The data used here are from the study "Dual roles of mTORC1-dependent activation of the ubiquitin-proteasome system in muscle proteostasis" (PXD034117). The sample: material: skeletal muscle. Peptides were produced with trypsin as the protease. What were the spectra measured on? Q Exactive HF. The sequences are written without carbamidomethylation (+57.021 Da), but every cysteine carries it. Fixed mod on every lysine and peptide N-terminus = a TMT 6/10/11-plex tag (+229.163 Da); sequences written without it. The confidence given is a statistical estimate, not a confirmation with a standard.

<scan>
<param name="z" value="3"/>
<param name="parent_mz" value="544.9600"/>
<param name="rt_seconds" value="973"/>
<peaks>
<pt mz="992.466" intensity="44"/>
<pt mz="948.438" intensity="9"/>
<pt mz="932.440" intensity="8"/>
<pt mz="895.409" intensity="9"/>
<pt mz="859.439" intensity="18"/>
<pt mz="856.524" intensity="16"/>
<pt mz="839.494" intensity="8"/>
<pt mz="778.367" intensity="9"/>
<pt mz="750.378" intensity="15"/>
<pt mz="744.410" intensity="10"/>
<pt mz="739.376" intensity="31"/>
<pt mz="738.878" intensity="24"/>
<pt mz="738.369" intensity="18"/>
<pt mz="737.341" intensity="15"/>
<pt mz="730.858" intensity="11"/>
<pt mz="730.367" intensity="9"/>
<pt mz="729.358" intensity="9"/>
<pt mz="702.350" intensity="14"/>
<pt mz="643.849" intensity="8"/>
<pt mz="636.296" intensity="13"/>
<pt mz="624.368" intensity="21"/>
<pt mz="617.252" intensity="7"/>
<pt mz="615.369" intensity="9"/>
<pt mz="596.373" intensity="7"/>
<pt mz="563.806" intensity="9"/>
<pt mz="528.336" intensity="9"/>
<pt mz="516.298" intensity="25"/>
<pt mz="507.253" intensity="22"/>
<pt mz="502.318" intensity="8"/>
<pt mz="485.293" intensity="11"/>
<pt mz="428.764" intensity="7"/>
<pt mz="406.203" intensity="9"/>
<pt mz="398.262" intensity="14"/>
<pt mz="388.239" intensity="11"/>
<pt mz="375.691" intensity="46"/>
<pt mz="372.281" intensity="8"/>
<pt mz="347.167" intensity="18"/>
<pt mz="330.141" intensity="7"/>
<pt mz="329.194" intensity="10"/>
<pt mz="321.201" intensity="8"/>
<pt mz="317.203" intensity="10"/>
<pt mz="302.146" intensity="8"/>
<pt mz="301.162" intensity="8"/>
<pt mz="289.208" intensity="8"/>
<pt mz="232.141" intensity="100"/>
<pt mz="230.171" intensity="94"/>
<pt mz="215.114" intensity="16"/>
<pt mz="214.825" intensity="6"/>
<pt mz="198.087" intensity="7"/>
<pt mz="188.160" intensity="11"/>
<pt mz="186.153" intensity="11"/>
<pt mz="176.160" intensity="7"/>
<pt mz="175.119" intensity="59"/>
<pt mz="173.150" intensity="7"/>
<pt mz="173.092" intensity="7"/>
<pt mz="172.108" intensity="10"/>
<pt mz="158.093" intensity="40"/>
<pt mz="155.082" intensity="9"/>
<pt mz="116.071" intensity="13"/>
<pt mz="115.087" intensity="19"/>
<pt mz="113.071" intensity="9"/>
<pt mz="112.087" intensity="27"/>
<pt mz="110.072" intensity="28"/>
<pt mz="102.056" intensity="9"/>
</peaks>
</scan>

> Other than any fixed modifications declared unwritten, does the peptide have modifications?
No, none to report.

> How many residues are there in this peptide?
Number of residues: 14.

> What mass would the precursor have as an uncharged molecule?
The neutral mass is 1631.858 Da, from (m/z − 1.00728) × 3.

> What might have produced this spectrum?
PASRPGTTETSSGR
Match probability: 0.99

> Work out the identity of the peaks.
102.06 = imm E | 112.09 = imm R-NH3 | 158.09 = y1-NH3 | 175.12 = y1 | 215.11 = y2-NH3 | 230.17 = tag ion | 232.14 = y2 | 301.16 = y3-H2O | 302.15 = y3-NH3 | 321.20 = b4^2+ | 398.26 = b2 | 406.20 = y4 | 485.29 = b3 | 507.25 = y5 | 563.81 = b9^2+ | 624.37 = b4-NH3 | 636.30 = y6 | 737.34 = y7 | 895.41 = y9 | 992.47 = y10

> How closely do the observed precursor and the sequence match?
The error is +9.3 ppm relative to the theoretical m/z of 544.9549.